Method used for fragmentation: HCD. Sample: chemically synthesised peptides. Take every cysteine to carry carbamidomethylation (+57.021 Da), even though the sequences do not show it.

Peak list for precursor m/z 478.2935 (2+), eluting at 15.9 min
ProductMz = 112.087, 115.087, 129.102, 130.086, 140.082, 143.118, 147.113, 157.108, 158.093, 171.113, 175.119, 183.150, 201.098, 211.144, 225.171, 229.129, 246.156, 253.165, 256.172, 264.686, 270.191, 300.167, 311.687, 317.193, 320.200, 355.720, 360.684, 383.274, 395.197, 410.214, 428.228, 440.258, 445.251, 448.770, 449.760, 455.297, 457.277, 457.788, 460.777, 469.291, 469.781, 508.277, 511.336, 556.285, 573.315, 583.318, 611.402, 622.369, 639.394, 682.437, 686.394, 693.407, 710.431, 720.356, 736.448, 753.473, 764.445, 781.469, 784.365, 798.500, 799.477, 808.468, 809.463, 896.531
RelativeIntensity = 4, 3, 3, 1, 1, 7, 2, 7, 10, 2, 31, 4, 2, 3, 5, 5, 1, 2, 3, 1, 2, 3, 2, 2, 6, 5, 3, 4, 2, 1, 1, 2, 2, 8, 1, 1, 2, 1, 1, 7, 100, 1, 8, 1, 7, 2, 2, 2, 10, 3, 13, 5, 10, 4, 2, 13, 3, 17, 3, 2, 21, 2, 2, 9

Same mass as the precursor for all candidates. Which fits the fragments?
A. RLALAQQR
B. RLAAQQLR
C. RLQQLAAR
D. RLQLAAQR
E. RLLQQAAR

The peptide is RLLQQAAR (E).

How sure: secure
Identified fragments:
ion	m/z
p-NH3++	469.781
y1+	175.119
y7+	799.477
b7+	781.469
a7+	753.473
y6+	686.394
b5+	639.394
b6+	710.431
y1-NH3+	158.093
b4+	511.336
p-H2O++	469.291
y5+	573.315
y1-H2O+	157.108
b5++	320.200
y2-NH3+	229.129
b6++	355.720
b6-NH3+	693.407
imm(R-NH3)	112.087
b3+	383.274
b7-NH3+	764.445
y3-NH3+	300.167
a6+	682.437
b4++	256.172
b2-NH3+	253.165
y4+	445.251
y3+	317.193
b5-NH3+	622.369
a5+	611.402
b5-NH3++	311.687
b2+	270.191
y4-NH3+	428.228
y2+	246.156
y5-NH3+	556.285